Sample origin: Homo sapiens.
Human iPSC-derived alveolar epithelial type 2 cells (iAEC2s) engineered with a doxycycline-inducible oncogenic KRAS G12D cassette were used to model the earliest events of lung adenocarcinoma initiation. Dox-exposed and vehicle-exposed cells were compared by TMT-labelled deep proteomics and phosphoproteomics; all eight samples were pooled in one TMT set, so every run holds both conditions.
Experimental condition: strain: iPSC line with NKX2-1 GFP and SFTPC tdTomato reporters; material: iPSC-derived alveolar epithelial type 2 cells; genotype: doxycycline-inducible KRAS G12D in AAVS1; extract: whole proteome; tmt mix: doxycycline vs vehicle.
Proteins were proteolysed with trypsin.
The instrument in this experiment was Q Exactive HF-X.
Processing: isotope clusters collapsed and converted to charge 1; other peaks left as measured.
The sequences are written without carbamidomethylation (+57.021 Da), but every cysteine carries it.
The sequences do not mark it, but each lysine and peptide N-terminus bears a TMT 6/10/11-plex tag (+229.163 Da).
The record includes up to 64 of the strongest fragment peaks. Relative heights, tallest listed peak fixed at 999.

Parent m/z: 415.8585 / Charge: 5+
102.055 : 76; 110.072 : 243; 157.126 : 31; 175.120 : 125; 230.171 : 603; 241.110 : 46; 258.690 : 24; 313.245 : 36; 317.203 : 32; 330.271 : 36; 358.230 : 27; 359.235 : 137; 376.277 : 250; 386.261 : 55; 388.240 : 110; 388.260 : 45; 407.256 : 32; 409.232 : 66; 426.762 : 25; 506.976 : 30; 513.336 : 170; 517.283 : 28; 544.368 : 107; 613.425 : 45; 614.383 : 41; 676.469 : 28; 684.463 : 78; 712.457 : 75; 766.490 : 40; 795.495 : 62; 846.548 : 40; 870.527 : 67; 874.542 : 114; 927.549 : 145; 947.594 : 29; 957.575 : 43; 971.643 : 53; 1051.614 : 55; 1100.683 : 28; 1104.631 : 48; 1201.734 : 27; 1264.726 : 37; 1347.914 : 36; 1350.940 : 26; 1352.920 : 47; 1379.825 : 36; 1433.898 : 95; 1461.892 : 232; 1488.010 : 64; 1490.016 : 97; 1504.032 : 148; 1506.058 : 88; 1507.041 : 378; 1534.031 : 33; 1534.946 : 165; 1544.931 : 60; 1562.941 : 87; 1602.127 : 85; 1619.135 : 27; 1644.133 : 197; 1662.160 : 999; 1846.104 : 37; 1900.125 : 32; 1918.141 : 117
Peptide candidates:
1) SAEKTEKTHK (firm, 99%)
Elemental formula: C80[13C]16H163N19[15N]4O26
Theoretical neutral mass: 2074.2558 Da
Matched intensity: 39%
Backbone bonds with an ion: 9 of 9
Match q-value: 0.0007
Organism: Homo sapiens
Precursor neutral mass: 2074.256 Da
Residues the ladder does not order: none
Assigned peaks:
102.055 : 76 = imm. E; 110.072 : 243 = imm. H; 157.126 : 31 = unassigned; 175.120 : 125 = unassigned; 230.171 : 603 = tag ion; 241.110 : 46 = unassigned; 258.690 : 24 = unassigned; 313.245 : 36 = unassigned; 317.203 : 32 = b1; 330.271 : 36 = unassigned; 358.230 : 27 = unassigned; 359.235 : 137 = unassigned; 376.277 : 250 = y1; 386.261 : 55 = unassigned; 388.240 : 110 = b2; 388.260 : 45 = unassigned; 407.256 : 32 = unassigned; 409.232 : 66 = unassigned; 426.762 : 25 = unassigned; 506.976 : 30 = unassigned; 513.336 : 170 = y2; 517.283 : 28 = b3; 544.368 : 107 = unassigned; 613.425 : 45 = unassigned; 614.383 : 41 = y3; 676.469 : 28 = unassigned; 684.463 : 78 = unassigned; 712.457 : 75 = unassigned; 766.490 : 40 = unassigned; 795.495 : 62 = unassigned; 846.548 : 40 = a4; 870.527 : 67 = unassigned; 874.542 : 114 = b4; 927.549 : 145 = unassigned; 947.594 : 29 = unassigned; 957.575 : 43 = b5-H2O; 971.643 : 53 = y4; 1051.614 : 55 = unassigned; 1100.683 : 28 = y5; 1104.631 : 48 = b6; 1201.734 : 27 = y6; 1264.726 : 37 = unassigned; 1347.914 : 36 = unassigned; 1350.940 : 26 = unassigned; 1352.920 : 47 = unassigned; 1379.825 : 36 = unassigned; 1433.898 : 95 = a7; 1461.892 : 232 = b7; 1488.010 : 64 = unassigned; 1490.016 : 97 = unassigned; 1504.032 : 148 = unassigned; 1506.058 : 88 = unassigned; 1507.041 : 378 = unassigned; 1534.031 : 33 = unassigned; 1534.946 : 165 = a8; 1544.931 : 60 = b8-H2O; 1562.941 : 87 = b8; 1602.127 : 85 = unassigned; 1619.135 : 27 = unassigned; 1644.133 : 197 = unassigned; 1662.160 : 999 = unassigned; 1846.104 : 37 = unassigned; 1900.125 : 32 = unassigned; 1918.141 : 117 = unassigned